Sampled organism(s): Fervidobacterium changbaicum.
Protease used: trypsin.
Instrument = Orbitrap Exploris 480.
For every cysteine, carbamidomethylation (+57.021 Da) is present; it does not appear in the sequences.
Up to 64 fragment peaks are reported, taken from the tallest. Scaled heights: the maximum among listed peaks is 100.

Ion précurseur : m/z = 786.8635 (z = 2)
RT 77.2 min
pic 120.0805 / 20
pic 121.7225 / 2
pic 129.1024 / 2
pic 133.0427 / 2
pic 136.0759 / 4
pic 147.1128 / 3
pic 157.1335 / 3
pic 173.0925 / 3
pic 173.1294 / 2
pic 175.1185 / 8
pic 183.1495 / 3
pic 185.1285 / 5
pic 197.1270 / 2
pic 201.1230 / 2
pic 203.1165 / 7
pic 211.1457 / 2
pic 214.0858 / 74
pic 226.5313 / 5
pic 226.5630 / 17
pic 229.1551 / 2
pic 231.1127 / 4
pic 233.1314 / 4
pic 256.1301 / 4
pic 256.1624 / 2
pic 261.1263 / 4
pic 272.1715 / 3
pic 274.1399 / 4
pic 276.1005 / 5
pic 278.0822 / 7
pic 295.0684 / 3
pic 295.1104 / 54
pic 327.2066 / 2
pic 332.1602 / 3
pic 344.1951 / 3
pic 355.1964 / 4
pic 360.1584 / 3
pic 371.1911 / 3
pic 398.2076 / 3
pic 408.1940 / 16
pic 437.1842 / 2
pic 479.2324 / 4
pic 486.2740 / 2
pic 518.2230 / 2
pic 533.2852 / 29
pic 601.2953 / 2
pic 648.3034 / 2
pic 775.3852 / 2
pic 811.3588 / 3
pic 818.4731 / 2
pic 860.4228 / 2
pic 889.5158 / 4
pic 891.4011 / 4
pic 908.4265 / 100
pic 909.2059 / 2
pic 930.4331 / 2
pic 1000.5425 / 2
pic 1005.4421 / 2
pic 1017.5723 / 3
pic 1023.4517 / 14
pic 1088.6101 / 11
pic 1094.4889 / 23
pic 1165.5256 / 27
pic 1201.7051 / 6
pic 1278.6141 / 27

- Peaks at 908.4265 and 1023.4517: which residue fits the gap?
  Taking the difference yields 115.0252, in agreement with aspartate (D), residue mass 115.0269.

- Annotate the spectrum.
  y1 +R: 175.12
y5: 533.29
y8 +PYD: 908.43
y9 +D: 1023.45
y10 +A: 1094.49
y11 +A: 1165.53
y12 +I: 1278.61
b2 +FM[Oxidation]: 295.11
b3 +I: 408.19
b4 +A: 479.23
y8-17: 891.40
y9-18: 1005.44
b2-64: 231.11
b3-64: 344.20
b6-64: 601.30
int(IA-28): 157.13
int(IA): 185.13
int(M[Oxidation]I-28): 233.13
int(IAA): 256.16
int(M[Oxidation]I): 261.13
int(M[Oxidation]IA): 332.16
int(IAAD): 371.19
immonium F: 120.08
immonium Y: 136.08

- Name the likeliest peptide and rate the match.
  FM[Oxidation]IAADPYDGGLMR (confidence 0.99)